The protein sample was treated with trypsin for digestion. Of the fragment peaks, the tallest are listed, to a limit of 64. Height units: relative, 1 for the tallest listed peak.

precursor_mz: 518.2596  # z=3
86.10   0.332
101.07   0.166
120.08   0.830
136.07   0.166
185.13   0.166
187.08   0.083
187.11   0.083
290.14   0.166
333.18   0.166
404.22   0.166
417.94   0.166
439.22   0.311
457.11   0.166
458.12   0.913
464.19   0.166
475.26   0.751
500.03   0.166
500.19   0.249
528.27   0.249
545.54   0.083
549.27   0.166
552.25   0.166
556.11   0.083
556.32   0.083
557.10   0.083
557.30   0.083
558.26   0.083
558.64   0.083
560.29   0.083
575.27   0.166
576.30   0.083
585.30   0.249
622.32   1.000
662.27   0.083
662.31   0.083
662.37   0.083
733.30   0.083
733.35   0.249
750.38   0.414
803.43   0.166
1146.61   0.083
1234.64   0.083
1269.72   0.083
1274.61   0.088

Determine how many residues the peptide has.
14 residues in total.

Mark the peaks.
333.18 = y3 +EGK; 404.22 = y4 +A; 475.26 = y5 +A; 622.32 = y6 +F; 750.38 = y7 +Q; 549.27 = y10 2+ +EAF; 585.30 = b5; 187.11 = y2-NH3; 733.35 = y7-NH3; 439.22 = b4-NH3; 101.07 = a1; 557.30 = a5; 86.10 = immonium L/I; 120.08 = immonium F

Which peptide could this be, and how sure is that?
QDLVEAFQFAAEGK
Chance of being right: 99%
Runners-up: none

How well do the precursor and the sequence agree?
0.0 ppm, based on a calculated m/z of 518.2596.